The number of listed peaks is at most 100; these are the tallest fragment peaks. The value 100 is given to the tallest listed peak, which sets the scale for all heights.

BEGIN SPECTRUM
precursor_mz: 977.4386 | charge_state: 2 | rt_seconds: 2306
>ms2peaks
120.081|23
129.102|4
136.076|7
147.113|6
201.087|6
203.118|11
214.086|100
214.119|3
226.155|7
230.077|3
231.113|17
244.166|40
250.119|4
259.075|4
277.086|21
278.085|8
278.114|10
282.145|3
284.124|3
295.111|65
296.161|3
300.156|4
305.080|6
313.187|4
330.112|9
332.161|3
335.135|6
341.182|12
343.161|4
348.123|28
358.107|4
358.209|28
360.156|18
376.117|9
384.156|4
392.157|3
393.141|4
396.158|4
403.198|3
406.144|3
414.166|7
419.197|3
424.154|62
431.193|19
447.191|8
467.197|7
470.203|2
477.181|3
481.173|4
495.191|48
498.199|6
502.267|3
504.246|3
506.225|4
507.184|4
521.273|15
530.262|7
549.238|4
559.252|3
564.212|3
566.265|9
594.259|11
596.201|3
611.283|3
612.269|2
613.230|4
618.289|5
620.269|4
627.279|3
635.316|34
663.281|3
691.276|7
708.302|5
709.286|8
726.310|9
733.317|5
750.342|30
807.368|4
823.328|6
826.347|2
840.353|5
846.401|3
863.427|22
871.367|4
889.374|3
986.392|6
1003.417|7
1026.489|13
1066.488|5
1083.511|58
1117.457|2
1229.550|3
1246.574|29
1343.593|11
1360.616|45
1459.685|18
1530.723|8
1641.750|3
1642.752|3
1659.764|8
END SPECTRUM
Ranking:
#1 FM(+15.99)EAVNYGYIDNYNPK	high
Modifications: oxidation on M2
Elemental formula: C89H124N20O28S
Precursor mass error: +0.6 ppm
What each peak is: 120.081 -> imm F; 129.102 -> y1-H2O; 136.076 -> imm Y; 147.113 -> y1; 201.087 -> internal EA; 214.119 -> internal VN; 226.155 -> y2-H2O; 230.077 -> internal DN; 231.113 -> b2-CH4SO; 244.166 -> y2; 250.119 -> internal NY-CO; 259.075 -> internal M(+15.99)E-H2O; 277.086 -> internal M(+15.99)E; 278.114 -> internal NY; 282.145 -> internal EAV-H2O; 295.111 -> b2; 300.156 -> internal EAV; 330.112 -> internal M(+15.99)EA-H2O; 335.135 -> internal NYG; 341.182 -> y3-NH3; 343.161 -> internal IDN; 348.123 -> internal M(+15.99)EA; 358.209 -> y3; 360.156 -> b3-CH4SO; 384.156 -> internal YGY; 392.157 -> internal NYN; 393.141 -> internal DNY; 396.158 -> a3; 406.144 -> b3-H2O; 424.154 -> b3; 431.193 -> b4-CH4SO; 447.191 -> internal M(+15.99)EAV; 467.197 -> a4; 477.181 -> b4-H2O; 495.191 -> b4; 498.199 -> internal NYGY; 504.246 -> y4-NH3; 506.225 -> internal YIDN; 507.184 -> internal DNYN; 521.273 -> y4; 530.262 -> b5-CH4SO; 566.265 -> a5; 594.259 -> b5; 618.289 -> y5-NH3; 635.316 -> y5; 691.276 -> b6-NH3; 708.302 -> b6; 733.317 -> y6-NH3; 750.342 -> y6; 807.368 -> b7-CH4SO; 846.401 -> y7-NH3; 863.427 -> y7; 871.367 -> b7; 1026.489 -> y8; 1066.488 -> y9-NH3; 1083.511 -> y9; 1229.550 -> y10-NH3; 1246.574 -> y10; 1343.593 -> y11-NH3; 1360.616 -> y11; 1459.685 -> y12; 1530.723 -> y13; 1641.750 -> y14-H2O; 1642.752 -> y14-NH3; 1659.764 -> y14

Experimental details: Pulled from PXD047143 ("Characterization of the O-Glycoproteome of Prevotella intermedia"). The sample is from Prevotella intermedia ATCC 25611 = DSM 20706. Experimental condition: strain: ATCC 25611. Peptides were produced with trypsin as the protease. Note that the instrument was Orbitrap Fusion Lumos.